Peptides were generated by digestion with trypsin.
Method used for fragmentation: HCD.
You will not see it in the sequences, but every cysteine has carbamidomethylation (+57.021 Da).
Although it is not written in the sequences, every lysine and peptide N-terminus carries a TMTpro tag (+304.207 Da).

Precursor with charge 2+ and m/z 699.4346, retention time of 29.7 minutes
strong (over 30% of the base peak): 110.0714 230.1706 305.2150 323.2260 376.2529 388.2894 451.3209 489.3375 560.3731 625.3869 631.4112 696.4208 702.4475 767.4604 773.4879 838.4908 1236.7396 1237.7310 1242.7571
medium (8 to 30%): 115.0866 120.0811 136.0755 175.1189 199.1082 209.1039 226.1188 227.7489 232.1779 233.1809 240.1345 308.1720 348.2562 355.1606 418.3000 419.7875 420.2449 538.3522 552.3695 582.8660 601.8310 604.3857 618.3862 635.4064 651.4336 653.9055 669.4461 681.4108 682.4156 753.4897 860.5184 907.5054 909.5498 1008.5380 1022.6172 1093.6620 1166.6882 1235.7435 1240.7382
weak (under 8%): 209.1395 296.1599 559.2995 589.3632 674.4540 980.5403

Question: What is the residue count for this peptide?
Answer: 9 residues in total.

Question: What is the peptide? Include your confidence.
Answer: ALAAAASSK
Probability: 0.99

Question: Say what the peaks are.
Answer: intact tag 305.22 | a1 348.26 | b1 376.25 | y1 451.32 | b2 489.34 | y2 538.35 | b3 560.37 | y3 625.39 | b4 631.41 | a5 674.45 | y4 696.42 | b5 702.45 | y5 767.46 | b6 773.49 | y6 838.49 | b7 860.52 | y8 1022.62

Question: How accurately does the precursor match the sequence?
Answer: Expected m/z 699.4340; deviation +0.8 ppm.

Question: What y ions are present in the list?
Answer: y1, y2, y3, y4, y5, y6 and y8.

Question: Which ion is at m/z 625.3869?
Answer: Assignment for m/z 625.3869: y3, i.e. the last 3 residues (SSK), charge 1+.